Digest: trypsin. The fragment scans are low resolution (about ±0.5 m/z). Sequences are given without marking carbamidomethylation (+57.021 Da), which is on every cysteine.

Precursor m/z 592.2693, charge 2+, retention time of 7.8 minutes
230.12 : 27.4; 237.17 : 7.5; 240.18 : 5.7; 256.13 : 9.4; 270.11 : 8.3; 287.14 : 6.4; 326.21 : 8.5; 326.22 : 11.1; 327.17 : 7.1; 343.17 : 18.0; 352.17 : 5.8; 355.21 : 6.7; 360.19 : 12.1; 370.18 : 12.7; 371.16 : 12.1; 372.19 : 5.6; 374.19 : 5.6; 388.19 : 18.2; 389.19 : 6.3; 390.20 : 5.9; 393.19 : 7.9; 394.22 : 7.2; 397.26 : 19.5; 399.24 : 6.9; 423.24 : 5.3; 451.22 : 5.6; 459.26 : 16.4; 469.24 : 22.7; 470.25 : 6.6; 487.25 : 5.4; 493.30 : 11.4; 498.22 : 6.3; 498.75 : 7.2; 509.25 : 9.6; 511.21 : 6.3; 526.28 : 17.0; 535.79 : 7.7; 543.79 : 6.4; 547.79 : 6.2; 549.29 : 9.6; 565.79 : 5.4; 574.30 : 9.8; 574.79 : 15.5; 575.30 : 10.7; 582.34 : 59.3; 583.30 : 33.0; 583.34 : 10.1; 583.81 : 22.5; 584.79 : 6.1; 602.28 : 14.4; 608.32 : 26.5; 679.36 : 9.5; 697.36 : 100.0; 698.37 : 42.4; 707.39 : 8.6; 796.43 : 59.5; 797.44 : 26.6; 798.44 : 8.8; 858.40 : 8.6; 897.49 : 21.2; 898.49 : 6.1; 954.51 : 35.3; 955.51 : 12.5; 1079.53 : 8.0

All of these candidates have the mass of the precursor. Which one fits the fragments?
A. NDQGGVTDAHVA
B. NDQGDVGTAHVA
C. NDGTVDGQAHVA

Choose C, NDGTVDGQAHVA. Tally of matched b and y ions: 7 for A, 7 for B and 15 for C.

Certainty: 0.99
What each peak is: 230.12 -> b2; 270.11 -> b3-NH3; 287.14 -> b3; 326.22 -> y3; 360.19 -> a4; 370.18 -> b4-H2O; 388.19 -> b4; 389.19 -> b4 isotope; 397.26 -> y4; 459.26 -> a5; 469.24 -> b5-H2O; 487.25 -> b5; 547.79 -> b11^2+; 574.30 -> a6; 582.34 -> y6; 602.28 -> b6; 679.36 -> y7-H2O; 697.36 -> y7; 698.37 -> y7 isotope; 796.43 -> y8; 797.44 -> y8 isotope; 858.40 -> b9; 897.49 -> y9; 898.49 -> y9 isotope; 954.51 -> y10; 955.51 -> y10 isotope